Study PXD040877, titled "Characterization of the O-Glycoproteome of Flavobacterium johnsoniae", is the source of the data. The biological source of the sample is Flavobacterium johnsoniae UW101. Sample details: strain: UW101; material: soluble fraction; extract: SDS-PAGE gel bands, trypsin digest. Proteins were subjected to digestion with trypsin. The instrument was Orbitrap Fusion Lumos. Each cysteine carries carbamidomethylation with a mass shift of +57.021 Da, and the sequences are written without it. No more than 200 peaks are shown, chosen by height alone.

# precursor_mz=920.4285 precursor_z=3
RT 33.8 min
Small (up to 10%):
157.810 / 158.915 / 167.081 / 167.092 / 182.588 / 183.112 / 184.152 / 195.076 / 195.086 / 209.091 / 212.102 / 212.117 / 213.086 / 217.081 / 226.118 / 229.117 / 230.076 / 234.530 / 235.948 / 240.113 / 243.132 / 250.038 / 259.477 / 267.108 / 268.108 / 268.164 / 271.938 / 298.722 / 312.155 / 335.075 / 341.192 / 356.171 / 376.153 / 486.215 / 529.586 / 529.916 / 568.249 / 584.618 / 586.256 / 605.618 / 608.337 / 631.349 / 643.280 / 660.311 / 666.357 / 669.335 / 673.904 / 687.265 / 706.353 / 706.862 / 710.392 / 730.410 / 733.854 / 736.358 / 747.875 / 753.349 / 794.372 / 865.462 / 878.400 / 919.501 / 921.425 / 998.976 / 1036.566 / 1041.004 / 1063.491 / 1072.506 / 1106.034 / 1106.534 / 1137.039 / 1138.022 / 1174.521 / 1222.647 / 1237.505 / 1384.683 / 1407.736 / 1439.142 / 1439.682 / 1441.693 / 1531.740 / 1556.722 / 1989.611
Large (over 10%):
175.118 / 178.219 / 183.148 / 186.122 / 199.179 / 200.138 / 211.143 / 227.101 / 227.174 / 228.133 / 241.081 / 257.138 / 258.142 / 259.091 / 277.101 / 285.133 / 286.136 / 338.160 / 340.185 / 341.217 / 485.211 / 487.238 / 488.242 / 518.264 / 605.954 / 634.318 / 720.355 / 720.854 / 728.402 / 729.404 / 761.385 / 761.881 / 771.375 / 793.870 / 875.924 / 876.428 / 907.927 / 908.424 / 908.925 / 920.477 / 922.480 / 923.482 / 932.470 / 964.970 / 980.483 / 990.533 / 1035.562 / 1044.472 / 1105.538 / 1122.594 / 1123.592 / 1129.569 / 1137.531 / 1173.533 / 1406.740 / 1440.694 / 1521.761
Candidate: HFAETGKPLFSSHM(+15.99)IDLSEEPIEE
Reliability: 0.99
Could also be: -
Calculated mass: 2758.2796 Da | Mass error: -5.8 ppm | Bonds covered: 12 of 23 | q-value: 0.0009 | Organism: Flavobacterium johnsoniae | Precursor neutral mass: 2758.264 Da | Cleavage: one end was not made by the enzyme | Residues the ladder does not order: H1-F2, P8-H13, I15-D16, L17-E19, P21-I22
Interpreted peaks:
- 277.101: y2
- 487.238: y4
- 1173.533: y10
- 285.133: b2
- 356.171: b3
- 485.211: b4
- 586.256: b5
- 643.280: b6
- 771.375: b7
- 1439.682: b13
- 720.355: b13²⁺
- 793.870: b14²⁺
- 907.927: b16²⁺
- 1072.506: b19²⁺
- 1137.039: b20²⁺
- 259.091: y2-H2O
- 338.160: b3-H2O
- 568.249: b5-H2O
- 998.976: b18-H2O²⁺
- 1063.491: b19-H2O²⁺
- 257.138: a2
- 340.185: int(EPI)
- 376.153: int(M(+15.99)ID)
- 669.335: int(PLFSSH)
- 258.142: a2 13C
- 286.136: b2 13C
- 486.215: b4 13C
- 488.242: y4 13C
- 720.854: b13²⁺ 13C
- 794.372: b14²⁺ 13C
- 908.424: b16²⁺ 13C
- 908.925: b16²⁺ 13C2
- 1137.531: b20²⁺ 13C